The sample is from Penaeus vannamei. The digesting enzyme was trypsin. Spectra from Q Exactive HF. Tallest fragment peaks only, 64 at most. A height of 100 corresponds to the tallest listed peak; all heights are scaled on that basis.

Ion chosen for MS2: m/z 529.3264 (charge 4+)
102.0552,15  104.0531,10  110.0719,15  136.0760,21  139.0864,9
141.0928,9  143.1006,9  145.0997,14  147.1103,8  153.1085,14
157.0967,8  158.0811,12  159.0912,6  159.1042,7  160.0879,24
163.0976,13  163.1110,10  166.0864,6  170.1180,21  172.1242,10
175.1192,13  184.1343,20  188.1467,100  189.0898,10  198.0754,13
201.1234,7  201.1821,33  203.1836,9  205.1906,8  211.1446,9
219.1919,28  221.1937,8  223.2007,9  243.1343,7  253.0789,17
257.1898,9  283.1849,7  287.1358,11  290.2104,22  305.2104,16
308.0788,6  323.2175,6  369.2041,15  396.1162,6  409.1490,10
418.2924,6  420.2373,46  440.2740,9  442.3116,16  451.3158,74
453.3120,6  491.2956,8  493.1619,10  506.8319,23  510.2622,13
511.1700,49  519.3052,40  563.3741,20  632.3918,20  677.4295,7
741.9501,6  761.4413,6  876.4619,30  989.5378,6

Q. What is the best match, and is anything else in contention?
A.
#1 (+304.21)-HRYDLLEK(+304.21)K(+304.21) - 99%

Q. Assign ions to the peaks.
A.
| m/z | ion |
|---|---|
| 102.0552 | Imm-E |
| 110.0719 | Imm-H |
| 136.0760 | Imm-Y |
| 305.2104 | cleaved tag |
| 442.3116 | y2²⁺ |
| 451.3158 | y1 |
| 506.8319 | y3²⁺ |
| 563.3741 | y4²⁺ |
| 677.4295 | y6²⁺ |
| 876.4619 | b4 |
| 989.5378 | b5 |

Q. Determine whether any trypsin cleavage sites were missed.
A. 2 left uncut: after R2 and K8.